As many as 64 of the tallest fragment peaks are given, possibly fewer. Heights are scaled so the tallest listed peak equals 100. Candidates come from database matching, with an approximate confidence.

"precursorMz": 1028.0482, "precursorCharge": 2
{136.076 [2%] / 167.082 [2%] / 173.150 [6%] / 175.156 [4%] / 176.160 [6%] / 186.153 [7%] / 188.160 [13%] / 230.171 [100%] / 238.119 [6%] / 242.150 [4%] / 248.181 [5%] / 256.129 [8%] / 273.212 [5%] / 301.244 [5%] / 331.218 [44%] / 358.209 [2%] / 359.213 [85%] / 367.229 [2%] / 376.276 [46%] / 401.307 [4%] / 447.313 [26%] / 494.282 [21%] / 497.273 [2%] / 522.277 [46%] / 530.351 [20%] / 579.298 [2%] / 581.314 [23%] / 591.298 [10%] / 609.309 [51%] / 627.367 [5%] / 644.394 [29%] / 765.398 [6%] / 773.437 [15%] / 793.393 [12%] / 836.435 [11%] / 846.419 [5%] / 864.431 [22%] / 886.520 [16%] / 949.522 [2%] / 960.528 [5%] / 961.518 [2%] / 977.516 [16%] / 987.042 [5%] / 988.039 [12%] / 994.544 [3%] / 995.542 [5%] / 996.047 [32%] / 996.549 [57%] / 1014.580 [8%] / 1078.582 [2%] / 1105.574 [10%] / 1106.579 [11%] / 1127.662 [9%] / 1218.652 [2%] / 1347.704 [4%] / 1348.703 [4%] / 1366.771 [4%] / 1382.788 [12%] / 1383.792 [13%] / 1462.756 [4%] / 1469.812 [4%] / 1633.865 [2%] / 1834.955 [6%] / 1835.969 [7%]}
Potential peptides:
* (+229.16)-EYSPSALQLENM(+15.99)AK(+229.16)	high
PTMs: a TMT 6/10/11-plex tag on the N-terminus, oxidation on M12 and a TMT 6/10/11-plex tag on K14; Chemical formula: C84[13C]8H149N19[15N]2O29S; Backbone bonds with an ion: 11 of 13; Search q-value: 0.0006; Protein match: FYVE and coiled-coil domain-containing protein 1 (Fyco1, Q8VDC1); Position in protein: 327-340; Organism: Mus musculus; Measured neutral mass: 2054.082 Da; Stretches of unproven order: P4-S5, N11-M12
Peak labels: [(230.171, "cleaved tag"), (359.213, "b1"), (996.549, "precursor-CH4SO(2+)+i"), (609.309, "b3"), (376.276, "y1"), (522.277, "b2"), (331.218, "a1"), (996.047, "precursor-CH4SO(2+)"), (644.394, "y4-CH4SO"), (447.313, "y2"), (581.314, "a3"), (864.431, "b6"), (494.282, "a2"), (530.351, "y3-CH4SO"), (977.516, "b7"), (886.520, "y6-CH4SO"), (773.437, "y5-CH4SO"), (1383.792, "y11-CH4SO+i"), (793.393, "b5"), (1382.788, "y11-CH4SO"), (1106.579, "b8+i"), (836.435, "a6"), (1105.574, "b8"), (591.298, "b3-H2O"), (1127.662, "y8-CH4SO"), (256.129, "int. PSA"), (1014.580, "y7-CH4SO"), (238.119, "int. PSA-H2O"), (765.398, "a5"), (846.419, "b6-H2O"), (1469.812, "y12-CH4SO"), (242.150, "int. LQ"), (1348.703, "b10+i"), (1347.704, "b10"), (1218.652, "b9"), (497.273, "int. PSALQ"), (949.522, "a7"), (136.076, "imm. Y"), (1078.582, "y7")]

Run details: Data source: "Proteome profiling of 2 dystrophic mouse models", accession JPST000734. Source organism: Mus musculus. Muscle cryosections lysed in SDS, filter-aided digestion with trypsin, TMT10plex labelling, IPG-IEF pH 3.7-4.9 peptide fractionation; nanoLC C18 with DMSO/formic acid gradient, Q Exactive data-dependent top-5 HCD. Sample details: strain: C57BL/6 background; material: tibialis anterior muscle; health: mixed: healthy and Duchenne muscular dystrophy models; multiplexed genotypes: wild type, mdx, mdx52 (3 mice each); fraction: IEF fraction 48. For digestion, trypsin was used. Spectra were recorded on Q Exactive using HCD fragmentation.